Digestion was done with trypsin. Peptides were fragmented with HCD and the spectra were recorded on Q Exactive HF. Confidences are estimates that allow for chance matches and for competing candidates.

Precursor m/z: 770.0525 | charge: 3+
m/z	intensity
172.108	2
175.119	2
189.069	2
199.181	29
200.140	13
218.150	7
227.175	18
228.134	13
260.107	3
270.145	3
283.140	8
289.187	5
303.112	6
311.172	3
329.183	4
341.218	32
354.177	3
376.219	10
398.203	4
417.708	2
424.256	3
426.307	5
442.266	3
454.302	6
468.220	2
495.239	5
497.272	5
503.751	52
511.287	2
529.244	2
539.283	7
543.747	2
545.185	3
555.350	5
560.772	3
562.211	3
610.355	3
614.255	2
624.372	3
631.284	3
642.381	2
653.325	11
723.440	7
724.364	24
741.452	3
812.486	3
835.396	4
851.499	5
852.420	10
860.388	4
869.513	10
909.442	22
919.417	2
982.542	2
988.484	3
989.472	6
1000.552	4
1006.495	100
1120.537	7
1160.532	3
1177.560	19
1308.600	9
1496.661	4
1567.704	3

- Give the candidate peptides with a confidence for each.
  IINITSVAGMMGNPGQANYSAAK - 99%

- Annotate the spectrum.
  m/z 189.069: int. GM
m/z 199.181: a2
m/z 200.140: y2-H2O
m/z 218.150: y2
m/z 227.175: b2
m/z 228.134: int. IN
m/z 260.107: int. AGM
m/z 270.145: y5²⁺
m/z 283.140: int. PGQ
m/z 289.187: y3
m/z 303.112: int. MGN
m/z 311.172: int. NIT-H2O
m/z 329.183: int. NIT
m/z 341.218: b3
m/z 354.177: int. PGQA
m/z 376.219: y4
m/z 417.708: y8-H2O²⁺
m/z 426.307: a4
m/z 442.266: int. INIT
m/z 454.302: b4
m/z 468.220: int. PGQAN
m/z 495.239: y10-NH3²⁺
m/z 503.751: y10²⁺
m/z 539.283: y5
m/z 555.350: b5
m/z 560.772: y11²⁺
m/z 624.372: b6-H2O
m/z 631.284: int. PGQANY
m/z 642.381: b6
m/z 653.325: y6
m/z 723.440: b7-H2O
m/z 724.364: y7
m/z 741.452: b7
m/z 812.486: b8
m/z 835.396: y8-NH3
m/z 851.499: b9-H2O
m/z 852.420: y8
m/z 869.513: b9
m/z 909.442: y9
m/z 919.417: y19-NH3²⁺
m/z 982.542: b10-H2O
m/z 988.484: y10-H2O
m/z 989.472: y10-NH3
m/z 1000.552: b10
m/z 1006.495: y10
m/z 1120.537: y11
m/z 1160.532: y12-NH3
m/z 1177.560: y12
m/z 1308.600: y13
m/z 1496.661: y15
m/z 1567.704: y16

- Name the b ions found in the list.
  b2, b3, b4, b5, b6, b7, b8, b9 and b10.

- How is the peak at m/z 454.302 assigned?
  The peak at m/z 454.302 is assigned to b4, which represents the first 4 residues (IINI), charge 1+.